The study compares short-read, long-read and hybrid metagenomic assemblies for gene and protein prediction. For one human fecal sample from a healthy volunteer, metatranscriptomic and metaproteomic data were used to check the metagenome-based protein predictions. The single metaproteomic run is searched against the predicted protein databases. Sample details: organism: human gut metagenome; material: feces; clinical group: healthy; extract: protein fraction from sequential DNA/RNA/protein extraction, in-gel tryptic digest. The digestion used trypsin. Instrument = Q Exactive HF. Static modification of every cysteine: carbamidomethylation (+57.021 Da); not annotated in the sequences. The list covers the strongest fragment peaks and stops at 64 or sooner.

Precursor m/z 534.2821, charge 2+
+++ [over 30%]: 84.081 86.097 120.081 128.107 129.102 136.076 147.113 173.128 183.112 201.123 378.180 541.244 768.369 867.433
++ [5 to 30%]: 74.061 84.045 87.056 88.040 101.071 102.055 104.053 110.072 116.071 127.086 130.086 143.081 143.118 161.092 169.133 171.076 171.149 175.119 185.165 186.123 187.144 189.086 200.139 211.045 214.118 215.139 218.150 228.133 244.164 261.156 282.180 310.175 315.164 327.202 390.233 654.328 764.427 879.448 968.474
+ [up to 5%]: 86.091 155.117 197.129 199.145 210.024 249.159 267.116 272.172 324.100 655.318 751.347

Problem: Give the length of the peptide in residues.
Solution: 9 residues.

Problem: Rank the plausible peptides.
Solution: VTVNIYCAK [99%]

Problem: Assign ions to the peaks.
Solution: 173.128 = a2+; 86.097 = L/I immonium; 201.123 = b2+; 768.369 = y6+; 129.102 = y1-H2O+; 541.244 = y4+; 136.076 = Y immonium; 84.081 = K-NH3 immonium; 378.180 = y3+; 183.112 = b2-H2O+; 147.113 = y1+; 867.433 = y7+; 654.328 = y5+; 218.150 = y2+; 214.118 = int VN; 74.061 = T immonium; 186.123 = int VN-CO; 200.139 = y2-H2O+; 130.086 = y1-NH3+; 228.133 = int NI; 282.180 = b3-H2O+; 327.202 = int VNI; 315.164 = int TVN; 87.056 = N immonium; 751.347 = y6-NH3+; 324.100 = int YC

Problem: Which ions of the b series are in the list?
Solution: b2.

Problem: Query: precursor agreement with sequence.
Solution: theoretical_mz=534.2813; error=+1.4 ppm.

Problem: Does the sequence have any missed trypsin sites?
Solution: No site was missed.